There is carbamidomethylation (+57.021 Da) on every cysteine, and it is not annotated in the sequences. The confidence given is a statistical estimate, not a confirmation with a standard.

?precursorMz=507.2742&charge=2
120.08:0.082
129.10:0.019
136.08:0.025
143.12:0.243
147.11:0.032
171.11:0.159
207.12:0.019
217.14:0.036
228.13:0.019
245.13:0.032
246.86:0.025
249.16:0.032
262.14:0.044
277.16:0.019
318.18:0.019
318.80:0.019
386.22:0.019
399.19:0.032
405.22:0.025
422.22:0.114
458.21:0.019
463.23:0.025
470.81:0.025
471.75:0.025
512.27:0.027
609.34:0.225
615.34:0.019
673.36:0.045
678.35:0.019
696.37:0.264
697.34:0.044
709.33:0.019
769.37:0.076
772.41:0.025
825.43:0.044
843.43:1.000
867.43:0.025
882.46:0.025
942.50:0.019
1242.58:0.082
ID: AVFSPLHDK
Estimated probability: 99%
PTMs: none; Elemental formula: C47H72N12O13; Calculated monoisotopic mass: 1012.5342 Da; Intensity explained: 78%; Bond coverage: 8 of 8; From protein: adenylate kinase (CEY00_Acc17174, A0A2R6QL16); Protein positions: 199-207; Taxon: Actinidia chinensis; Observed mass: 1012.534 Da
Fragment matches: 120.08: imm F | 143.12: a2+ | 147.11: y1+ | 171.11: b2+ | 262.14: y2+ | 318.18: b3+ | 399.19: y3+ | 422.22: y7++ | 471.75: y8++ | 512.27: y4+ | 609.34: y5+ | 615.34: b6+ | 678.35: y6-H2O+ | 696.37: y6+ | 825.43: y7-H2O+ | 843.43: y7+ | 867.43: b8+ | 942.50: y8+

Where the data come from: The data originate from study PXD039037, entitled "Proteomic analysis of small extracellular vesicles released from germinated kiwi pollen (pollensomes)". The sample was obtained from Actinidia chinensis. Sample details: material: extracellular vesicles from pollen; treatment: germinated pollen; medium: germination medium (10% sucrose, boric acid, calcium nitrate). The proteins underwent trypsin digestion. Which instrument? TripleTOF 6600.